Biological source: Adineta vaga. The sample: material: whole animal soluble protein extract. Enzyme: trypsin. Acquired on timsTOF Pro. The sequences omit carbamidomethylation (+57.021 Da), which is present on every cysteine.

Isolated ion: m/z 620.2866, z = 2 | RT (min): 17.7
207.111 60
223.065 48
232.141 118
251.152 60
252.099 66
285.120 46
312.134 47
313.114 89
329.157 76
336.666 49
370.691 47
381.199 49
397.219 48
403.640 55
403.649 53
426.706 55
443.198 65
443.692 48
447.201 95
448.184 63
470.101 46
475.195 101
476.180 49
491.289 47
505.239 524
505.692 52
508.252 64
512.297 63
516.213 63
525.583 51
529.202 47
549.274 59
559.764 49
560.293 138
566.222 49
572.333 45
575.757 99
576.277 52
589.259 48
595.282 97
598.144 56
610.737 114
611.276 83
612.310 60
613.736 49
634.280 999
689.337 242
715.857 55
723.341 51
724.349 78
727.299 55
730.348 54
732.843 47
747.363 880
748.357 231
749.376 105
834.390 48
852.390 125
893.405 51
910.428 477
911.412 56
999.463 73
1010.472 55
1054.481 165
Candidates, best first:
1. ANGSYIEGTN(deam)GR - 75%
Precursor neutral mass: 1238.559 Da
Ion assignments: {"232.141": "y2", "312.134": "b4-H2O", "313.114": "b4-NH3", "329.157": "y3-H2O", "447.201": "y8-NH3²⁺", "475.195": "b5-H2O", "476.180": "b5-NH3", "505.239": "y5", "575.757": "y11-H2O²⁺", "589.259": "b6-NH3", "611.276": "p-H2O²⁺", "634.280": "y6", "747.363": "y7", "893.405": "b9", "910.428": "y8", "1054.481": "y10"}